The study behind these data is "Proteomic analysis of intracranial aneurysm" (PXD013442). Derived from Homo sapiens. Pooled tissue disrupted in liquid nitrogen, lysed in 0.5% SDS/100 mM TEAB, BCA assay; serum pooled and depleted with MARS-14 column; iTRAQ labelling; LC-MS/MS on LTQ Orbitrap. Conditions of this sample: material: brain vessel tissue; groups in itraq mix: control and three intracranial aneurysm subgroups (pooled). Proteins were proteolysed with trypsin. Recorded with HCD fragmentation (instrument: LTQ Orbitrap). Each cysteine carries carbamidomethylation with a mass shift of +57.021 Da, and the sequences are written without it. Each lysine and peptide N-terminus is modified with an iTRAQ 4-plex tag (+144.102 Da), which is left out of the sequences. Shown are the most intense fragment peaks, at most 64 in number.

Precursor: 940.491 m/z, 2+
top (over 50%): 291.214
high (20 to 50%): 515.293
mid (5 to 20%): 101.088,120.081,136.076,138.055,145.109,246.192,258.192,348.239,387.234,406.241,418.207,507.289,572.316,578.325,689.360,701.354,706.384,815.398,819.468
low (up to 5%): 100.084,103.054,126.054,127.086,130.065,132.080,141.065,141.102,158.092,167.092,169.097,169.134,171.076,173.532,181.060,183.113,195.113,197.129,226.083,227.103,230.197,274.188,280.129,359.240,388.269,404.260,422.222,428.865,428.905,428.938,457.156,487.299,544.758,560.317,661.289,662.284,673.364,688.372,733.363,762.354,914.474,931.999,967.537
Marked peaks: {"y1 +K": 291.21, "y2 +D": 406.24, "y3 +T": 507.29, "y4 +A": 578.33, "y5 +Q": 706.38, "y6 +L": 819.47, "b1 +L": 258.19, "b2 +E": 387.23, "b3 +Q": 515.29, "b4 +G": 572.32, "b5 +E": 701.35, "b6 +N": 815.40, "b7 +V": 914.47, "y1-NH3": 274.19, "y4-H2O": 560.32, "y5-H2O": 688.37, "y5-NH3": 689.36, "a1": 230.20, "a2": 359.24, "a3": 487.30, "a5": 673.36, "F immonium": 120.08, "tag ion": 145.11}
Assignment: LEQGENVFLQATDK, 0.90
Molecular formula: C77[13C]6H134N20[15N]2O27; Theoretical neutral mass: 1878.9931 Da; Matched intensity: 69%; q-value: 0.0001; Organism: Homo sapiens; Measured neutral mass: 1878.967 Da